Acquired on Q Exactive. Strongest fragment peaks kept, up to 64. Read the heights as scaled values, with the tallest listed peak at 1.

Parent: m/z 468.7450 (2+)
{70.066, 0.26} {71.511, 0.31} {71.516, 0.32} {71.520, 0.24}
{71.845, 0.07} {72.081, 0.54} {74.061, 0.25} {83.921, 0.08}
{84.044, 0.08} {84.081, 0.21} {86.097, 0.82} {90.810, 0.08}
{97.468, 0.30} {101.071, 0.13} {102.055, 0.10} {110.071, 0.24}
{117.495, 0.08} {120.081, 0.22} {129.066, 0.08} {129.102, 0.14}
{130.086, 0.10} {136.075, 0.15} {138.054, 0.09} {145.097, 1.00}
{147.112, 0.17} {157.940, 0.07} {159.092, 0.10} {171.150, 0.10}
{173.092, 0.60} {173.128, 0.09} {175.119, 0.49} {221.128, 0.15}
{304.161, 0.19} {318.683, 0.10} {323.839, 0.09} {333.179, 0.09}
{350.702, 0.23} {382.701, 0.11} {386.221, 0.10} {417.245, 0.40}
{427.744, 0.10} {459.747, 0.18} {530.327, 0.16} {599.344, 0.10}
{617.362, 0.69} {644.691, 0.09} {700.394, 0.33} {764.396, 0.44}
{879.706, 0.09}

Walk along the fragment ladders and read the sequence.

Precursor neutral mass is 935.475 Da (m/z 468.7450, charge state 2+).

y ions, from the C-terminus, starting at water plus a proton (19.018):
y1 175.119: +156.101 = R
y2 304.161: +129.042 = E
y3 417.245: +113.084 = L/I
y4 530.327: +113.082 = L/I
y5 617.362: +87.035 = S
y6 764.396: +147.034 = M(+15.99)
Between the last y ion and the whole peptide (MH+): 172.09 = a gap (could be A + T, in either order)

Combined: [gap 172.09]M[Oxidation]SLLER. These steps give only the mass of each gap. I and L are not distinguished.

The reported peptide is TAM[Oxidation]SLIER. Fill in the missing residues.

172.09: TA, 172.085 by calculation
Calculated mass 935.475 Da; observed 935.475 Da.

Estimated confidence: near certain, 99%
Peak labels: 74.061 a1; 84.044 imm(E-H2O); 86.097 imm(L/I); 102.055 imm(E); 145.097 a2; 173.092 b2; 175.119 y1; 304.161 y2; 350.702 y6-CH4SO²⁺; 382.701 y6²⁺; 417.245 y3; 530.327 y4; 599.344 y5-H2O; 617.362 y5; 700.394 y6-CH4SO; 764.396 y6